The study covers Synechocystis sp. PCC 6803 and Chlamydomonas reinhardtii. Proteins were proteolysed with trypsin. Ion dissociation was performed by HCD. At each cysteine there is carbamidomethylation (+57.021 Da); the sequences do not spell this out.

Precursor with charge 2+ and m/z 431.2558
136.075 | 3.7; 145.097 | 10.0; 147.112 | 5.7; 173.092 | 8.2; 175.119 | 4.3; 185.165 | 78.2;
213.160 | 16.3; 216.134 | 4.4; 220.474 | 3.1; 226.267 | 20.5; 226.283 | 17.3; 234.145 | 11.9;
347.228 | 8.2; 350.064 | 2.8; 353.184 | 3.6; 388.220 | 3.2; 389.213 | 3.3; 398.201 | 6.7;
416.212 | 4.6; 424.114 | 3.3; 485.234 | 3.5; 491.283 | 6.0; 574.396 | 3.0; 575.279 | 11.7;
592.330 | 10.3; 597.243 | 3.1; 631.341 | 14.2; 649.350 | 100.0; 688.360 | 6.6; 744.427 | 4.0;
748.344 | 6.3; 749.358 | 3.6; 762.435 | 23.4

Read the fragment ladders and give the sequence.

The precursor appears at m/z 431.2558 with charge 2+; its neutral mass is 860.497 Da.

The y ladder begins at 19.018 (water plus a proton) and is read from the C-terminus:
y1 147.112: +128.094 = K
y2 234.145: +87.033 = S
y3 347.228: +113.083 = L/I
y5 491.283: +144.055 = possibly G + S (order not shown)
y6 592.330: +101.047 = T
y7 649.350: +57.020 = G
y8 762.435: +113.085 = L/I
Spacing between the final y ion and MH+: 99.07 = V

That gives VLGT(144.055 Da)LSK; these steps do not settle the rest. Any L could be I.

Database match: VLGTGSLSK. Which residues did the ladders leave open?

GS accounts for the 144.055 gap (calc. 144.053).
Whole peptide: calculated 860.497 Da, measured 860.497.

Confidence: almost certain, 99%
Annotated peaks: y1 (147.11), y2 (234.15), y3 (347.23), y5 (491.28), y6 (592.33), y7 (649.35), y8 (762.44), b2 (213.16), y2-H2O (216.13), y7-H2O (631.34), y8-H2O (744.43), a2 (185.17)